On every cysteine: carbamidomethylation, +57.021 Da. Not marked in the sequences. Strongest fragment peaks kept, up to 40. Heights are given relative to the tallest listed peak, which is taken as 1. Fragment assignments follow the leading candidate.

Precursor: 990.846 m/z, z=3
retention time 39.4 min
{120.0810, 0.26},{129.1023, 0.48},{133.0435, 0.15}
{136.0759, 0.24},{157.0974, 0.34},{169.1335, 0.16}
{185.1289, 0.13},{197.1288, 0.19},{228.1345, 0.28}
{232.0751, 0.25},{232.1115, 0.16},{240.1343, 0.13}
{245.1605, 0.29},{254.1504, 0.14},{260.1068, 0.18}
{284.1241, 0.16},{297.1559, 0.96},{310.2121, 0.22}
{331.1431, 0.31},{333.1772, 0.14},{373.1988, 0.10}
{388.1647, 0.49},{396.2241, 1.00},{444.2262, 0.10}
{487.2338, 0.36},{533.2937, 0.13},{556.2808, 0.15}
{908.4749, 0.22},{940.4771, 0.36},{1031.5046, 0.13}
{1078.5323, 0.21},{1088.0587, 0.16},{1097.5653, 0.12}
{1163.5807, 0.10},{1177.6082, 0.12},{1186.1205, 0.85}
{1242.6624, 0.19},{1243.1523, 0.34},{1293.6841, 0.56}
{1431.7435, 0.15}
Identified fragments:
- 120.0810: F immonium
- 129.1023: a1
- 133.0435: C(cam) immonium
- 136.0759: Y immonium
- 157.0974: b1
- 169.1335: int PV-CO
- 197.1288: int PV
- 228.1345: b2
- 232.0751: int AC
- 232.1115: int CV-CO
- 260.1068: int CV
- 310.2121: int VLP
- 331.1431: int ACV
- 333.1772: y3
- 388.1647: b3
- 444.2262: int ACVL
- 487.2338: b4
- 533.2937: y5
- 556.2808: int PVLMD
- 908.4749: y16^2
- 940.4771: y8
- 1031.5046: y18^2
- 1088.0587: y19^2
- 1177.6082: y21-NH3^2
- 1186.1205: y21^2
- 1242.6624: y22^2
- 1293.6841: y11
Possible identities:
1. (carb)-IACVLPVLMDGIQSHPQKPFYTVGEK (doubtful)
Neutral mass: 2969.516 Da

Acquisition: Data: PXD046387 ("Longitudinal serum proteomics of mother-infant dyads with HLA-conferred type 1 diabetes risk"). The sample is from Homo sapiens. Sample conditions: material: cord blood serum; clinical group: HLA-conferred type 1 diabetes risk; time: birth. The peptides result from digestion with trypsin. Spectra from Q Exactive HF, fragmentation method HCD.